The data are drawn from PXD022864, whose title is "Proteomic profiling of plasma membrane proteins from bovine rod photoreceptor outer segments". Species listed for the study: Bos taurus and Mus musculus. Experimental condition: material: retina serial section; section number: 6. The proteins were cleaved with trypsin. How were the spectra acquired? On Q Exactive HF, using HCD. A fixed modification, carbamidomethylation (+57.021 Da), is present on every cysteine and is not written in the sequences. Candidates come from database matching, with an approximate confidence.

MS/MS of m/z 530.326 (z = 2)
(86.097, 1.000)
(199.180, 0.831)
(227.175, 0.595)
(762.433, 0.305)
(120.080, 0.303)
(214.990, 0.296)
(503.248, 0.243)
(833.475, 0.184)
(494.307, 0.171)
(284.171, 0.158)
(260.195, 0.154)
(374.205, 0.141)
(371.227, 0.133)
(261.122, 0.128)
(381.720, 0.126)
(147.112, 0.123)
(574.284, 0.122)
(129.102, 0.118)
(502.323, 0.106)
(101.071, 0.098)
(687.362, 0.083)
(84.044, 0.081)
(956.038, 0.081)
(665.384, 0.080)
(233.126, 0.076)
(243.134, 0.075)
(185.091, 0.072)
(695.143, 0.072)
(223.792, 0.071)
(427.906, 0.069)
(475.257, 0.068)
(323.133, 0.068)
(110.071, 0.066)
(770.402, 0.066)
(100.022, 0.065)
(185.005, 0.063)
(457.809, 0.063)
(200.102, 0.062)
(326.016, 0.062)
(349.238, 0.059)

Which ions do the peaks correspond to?
147.112 (y1 +K) | 260.195 (y2 +I) | 502.323 (y4 +LE) | 665.384 (y5 +Y) | 762.433 (y6 +P) | 381.720 (y6^2) | 833.475 (y7 +A) | 227.175 (b2 +IL) | 129.102 (y1-18) | 371.227 (y3-18) | 199.180 (a2) | 233.126 (internal PY-28) | 243.134 (internal LE) | 261.122 (internal PY) | 374.205 (internal PYL) | 503.248 (internal PYLE) | 84.044 (imm(E-18)) | 86.097 (imm(L/I))

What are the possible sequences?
{"ILAPYLEIK": "very strong, 99%"}

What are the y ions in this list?
y1, y2, y4, y5, y6 and y7.